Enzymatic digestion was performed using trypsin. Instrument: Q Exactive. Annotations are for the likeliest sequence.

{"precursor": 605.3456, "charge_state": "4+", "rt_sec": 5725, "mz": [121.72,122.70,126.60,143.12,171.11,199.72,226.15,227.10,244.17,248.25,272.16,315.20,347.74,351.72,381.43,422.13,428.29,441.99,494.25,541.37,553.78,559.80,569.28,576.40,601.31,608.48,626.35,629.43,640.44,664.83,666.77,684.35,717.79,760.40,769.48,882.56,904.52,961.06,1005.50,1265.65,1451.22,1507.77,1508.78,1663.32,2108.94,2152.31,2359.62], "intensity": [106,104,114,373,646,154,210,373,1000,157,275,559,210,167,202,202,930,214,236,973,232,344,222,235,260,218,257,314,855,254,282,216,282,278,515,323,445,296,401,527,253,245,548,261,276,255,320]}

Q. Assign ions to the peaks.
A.
* 244.17 = y2 +PK
* 315.20 = y3 +A
* 428.29 = y4 +I
* 541.37 = y5 +I
* 640.44 = y6 +V
* 769.48 = y7 +E
* 882.56 = y8 +L
* 904.52 = y16²⁺
* 961.06 = y17²⁺ +L
* 171.11 = b2 +AV
* 272.16 = b3 +T
* 226.15 = y2-H2O
* 143.12 = a2
* 227.10 = internal PE

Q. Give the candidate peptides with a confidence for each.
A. AVTPELAEQLHSIFLEVIIAPK
ID confidence: 0.99

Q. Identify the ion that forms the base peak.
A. Assignment for m/z 244.17: y2, i.e. the last 2 residues (PK), charge 1+.

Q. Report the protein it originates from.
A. Bifunctional purine biosynthesis protein PurH (purH, P67543), residues 293 to 314.